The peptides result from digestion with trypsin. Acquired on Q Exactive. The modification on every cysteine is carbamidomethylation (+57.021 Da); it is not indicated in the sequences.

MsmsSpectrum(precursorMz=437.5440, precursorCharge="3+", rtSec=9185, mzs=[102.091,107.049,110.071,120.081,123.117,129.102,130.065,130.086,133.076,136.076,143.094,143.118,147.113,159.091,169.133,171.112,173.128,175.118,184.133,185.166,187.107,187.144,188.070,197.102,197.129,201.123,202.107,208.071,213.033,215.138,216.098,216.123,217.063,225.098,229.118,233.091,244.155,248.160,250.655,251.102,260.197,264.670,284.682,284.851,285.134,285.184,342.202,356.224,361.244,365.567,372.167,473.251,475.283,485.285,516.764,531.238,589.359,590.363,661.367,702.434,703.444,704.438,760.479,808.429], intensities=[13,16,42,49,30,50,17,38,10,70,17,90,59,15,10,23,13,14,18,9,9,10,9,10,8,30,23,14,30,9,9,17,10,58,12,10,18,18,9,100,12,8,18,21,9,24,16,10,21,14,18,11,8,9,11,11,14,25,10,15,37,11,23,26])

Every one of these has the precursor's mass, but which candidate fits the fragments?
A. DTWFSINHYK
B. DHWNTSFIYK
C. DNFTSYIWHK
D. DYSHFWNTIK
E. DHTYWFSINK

D - DYSHFWNTIK.

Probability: 99%
Peak annotations:
- 110.071: immonium H
- 120.081: immonium F
- 129.102: y1-H2O
- 130.086: y1-NH3
- 136.076: immonium Y
- 147.113: y1
- 159.091: immonium W
- 251.102: a2
- 260.197: y2
- 361.244: y3
- 372.167: int(SHF)
- 473.251: y7++
- 475.283: y4
- 516.764: y8++
- 661.367: y5
- 808.429: y6